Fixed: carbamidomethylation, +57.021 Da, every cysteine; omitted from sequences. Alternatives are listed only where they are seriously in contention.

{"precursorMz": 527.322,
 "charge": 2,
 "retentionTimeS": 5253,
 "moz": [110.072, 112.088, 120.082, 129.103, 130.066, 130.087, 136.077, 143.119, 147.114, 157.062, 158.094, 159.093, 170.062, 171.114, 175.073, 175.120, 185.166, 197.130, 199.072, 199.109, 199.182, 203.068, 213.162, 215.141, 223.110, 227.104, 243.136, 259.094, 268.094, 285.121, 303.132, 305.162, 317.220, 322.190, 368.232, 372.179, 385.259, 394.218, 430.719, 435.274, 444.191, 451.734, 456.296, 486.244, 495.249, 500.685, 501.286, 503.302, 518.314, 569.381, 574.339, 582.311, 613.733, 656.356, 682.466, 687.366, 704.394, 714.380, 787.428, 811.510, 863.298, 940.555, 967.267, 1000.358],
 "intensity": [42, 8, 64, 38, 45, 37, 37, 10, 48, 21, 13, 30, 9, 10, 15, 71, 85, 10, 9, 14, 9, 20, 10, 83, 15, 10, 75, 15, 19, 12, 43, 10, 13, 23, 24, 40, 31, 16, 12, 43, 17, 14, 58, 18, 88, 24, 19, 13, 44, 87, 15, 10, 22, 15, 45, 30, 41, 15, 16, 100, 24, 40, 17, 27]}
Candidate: IEEILAPLR 0.99
Elemental formula: C48H84N12O14
Monoisotopic mass: 1052.6230 Da
Matched intensity: 37%
Bond coverage: 7 of 8
Fragment annotation: 112.088 imm(R-17), 158.094 y1-17, 175.120 y1, 215.141 a2, 243.136 b2, 368.232 y3-17, 372.179 b3, 385.259 y3, 456.296 y4, 518.314 precursor-18^2+, 569.381 y5, 682.466 y6, 811.510 y7, 940.555 y8

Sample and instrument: Sample from Bombyx mori. The protease used was trypsin. The measurements used Orbitrap Exploris 480 as the mass spectrometer and HCD for fragmentation.